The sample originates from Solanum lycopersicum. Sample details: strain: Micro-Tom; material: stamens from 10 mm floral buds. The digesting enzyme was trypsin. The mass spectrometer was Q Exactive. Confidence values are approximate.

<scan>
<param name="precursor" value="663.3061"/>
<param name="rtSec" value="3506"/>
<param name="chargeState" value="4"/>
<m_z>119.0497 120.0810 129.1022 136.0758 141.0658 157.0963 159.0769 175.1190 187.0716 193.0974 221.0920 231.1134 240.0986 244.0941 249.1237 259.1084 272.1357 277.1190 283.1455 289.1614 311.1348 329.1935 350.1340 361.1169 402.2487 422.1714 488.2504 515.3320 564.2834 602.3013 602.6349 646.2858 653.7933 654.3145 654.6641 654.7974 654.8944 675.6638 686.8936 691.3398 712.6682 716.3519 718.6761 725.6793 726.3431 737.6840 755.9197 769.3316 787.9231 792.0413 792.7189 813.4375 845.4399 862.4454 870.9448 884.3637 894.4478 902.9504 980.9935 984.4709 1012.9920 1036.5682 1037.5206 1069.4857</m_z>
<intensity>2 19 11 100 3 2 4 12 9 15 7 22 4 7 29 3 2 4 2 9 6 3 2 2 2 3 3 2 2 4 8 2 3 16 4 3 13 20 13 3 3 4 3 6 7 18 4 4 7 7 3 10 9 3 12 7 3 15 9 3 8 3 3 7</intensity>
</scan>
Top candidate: EFYGEGYDDSDKRIPDM(+15.99)TIINR
Assignment confidence: 99%
PTMs: oxidation on M17 | Matched intensity: 73% | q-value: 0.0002
Ions assigned: 175.1190 = y1, 289.1614 = y2, 402.2487 = y3, 515.3320 = y4, 488.2504 = y8++, 686.8936 = y11++, 787.9231 = y13++, 845.4399 = y14++, 902.9504 = y15++, 602.3013 = y15+++, 984.4709 = y16++, 1012.9920 = y17++, 675.6638 = y17+++, 718.6761 = y18+++, 737.6840 = y19+++, 792.0413 = y20+++, 277.1190 = b2, 272.1357 = y2-NH3, 654.8944 = y11-CH4SO++, 755.9197 = y13-CH4SO++, 813.4375 = y14-CH4SO++, 870.9448 = y15-CH4SO++, 980.9935 = y17-CH4SO++, 259.1084 = b2-H2O, 422.1714 = b3-H2O, 249.1237 = a2, 159.0769 = GE-CO internal, 187.0716 = GE internal, 193.0974 = YG-CO internal, 221.0920 = YG internal, 244.0941 = GEG internal, 350.1340 = YGE internal, 120.0810 = immonium F, 136.0758 = immonium Y, 602.6349 = y15+++ iso1